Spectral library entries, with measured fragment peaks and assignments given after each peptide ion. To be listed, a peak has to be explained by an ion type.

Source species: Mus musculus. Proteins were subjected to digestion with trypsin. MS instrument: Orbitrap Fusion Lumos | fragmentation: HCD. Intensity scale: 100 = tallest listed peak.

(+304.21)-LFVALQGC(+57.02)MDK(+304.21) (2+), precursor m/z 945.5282
120.081 7 "imm F"
305.215 52 "tag ion"
318.181 6 "internal FVA"
390.304 47 "a1"
418.299 100 "b1"
451.320 59 "y1"
537.374 16 "a2"
565.368 82 "b2"
636.441 13 "a3"
664.436 56 "b3"
697.388 13 "y3"
735.474 57 "b4"
848.558 23 "b5"
857.417 7 "y4"
914.440 29 "y5"
976.618 8 "b6"
1025.478 13 "y6-17"
1042.499 11 "y6"
1155.587 10 "y7"
1156.584 11 "y7 iso1"
1226.616 10 "y8"
1227.620 13 "y8 iso1"
Reliability: confident

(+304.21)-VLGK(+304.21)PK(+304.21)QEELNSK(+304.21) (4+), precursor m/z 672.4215
305.215 82 "tag ion"
376.287 41 "a1"
404.283 100 "b1"
451.320 40 "y1"
503.849 28 "b4^2+"
517.367 41 "b2"
538.352 44 "y2"
574.390 17 "b3"
603.416 17 "internal LGK(+304.21)"
641.399 25 "b9^3+"
652.395 53 "y3"
765.479 28 "y4"
840.994 37 "y9^2+"
894.522 21 "y5"
1006.690 19 "b4"
1023.566 17 "y6"
Reliability: confident